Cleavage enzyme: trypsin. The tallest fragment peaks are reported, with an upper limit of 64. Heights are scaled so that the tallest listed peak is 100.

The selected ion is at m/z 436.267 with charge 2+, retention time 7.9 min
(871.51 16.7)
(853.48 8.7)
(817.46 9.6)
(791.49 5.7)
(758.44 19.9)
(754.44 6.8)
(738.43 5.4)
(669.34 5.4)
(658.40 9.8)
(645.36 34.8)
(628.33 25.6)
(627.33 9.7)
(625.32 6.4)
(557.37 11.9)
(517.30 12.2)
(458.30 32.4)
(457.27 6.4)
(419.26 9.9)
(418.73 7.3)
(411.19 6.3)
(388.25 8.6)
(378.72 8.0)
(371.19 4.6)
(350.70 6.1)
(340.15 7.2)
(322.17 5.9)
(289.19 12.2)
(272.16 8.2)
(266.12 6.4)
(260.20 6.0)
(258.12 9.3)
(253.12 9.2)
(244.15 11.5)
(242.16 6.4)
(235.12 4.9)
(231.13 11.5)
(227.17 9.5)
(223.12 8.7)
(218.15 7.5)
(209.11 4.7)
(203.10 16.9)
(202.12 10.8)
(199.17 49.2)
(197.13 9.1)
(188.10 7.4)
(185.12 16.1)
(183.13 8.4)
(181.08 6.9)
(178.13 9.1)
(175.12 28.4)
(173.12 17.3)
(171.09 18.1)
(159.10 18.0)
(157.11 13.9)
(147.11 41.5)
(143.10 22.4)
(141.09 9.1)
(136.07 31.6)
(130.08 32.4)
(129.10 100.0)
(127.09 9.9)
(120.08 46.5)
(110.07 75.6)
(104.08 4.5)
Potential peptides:
* LLQEVAAK, 99%
PTMs: none; Chemical formula: C39H70N10O12; Monoisotopic mass: 870.5175 Da; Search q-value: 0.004; Neutral mass: 870.519 Da; Order not fixed by the main ion series: none
Matched peaks:
147.11	y1
218.15	y2
227.17	b2
272.16	y3-NH3
289.19	y3
388.25	y4
517.30	y5
627.33	y6-H2O
628.33	y6-NH3
645.36	y6
758.44	y7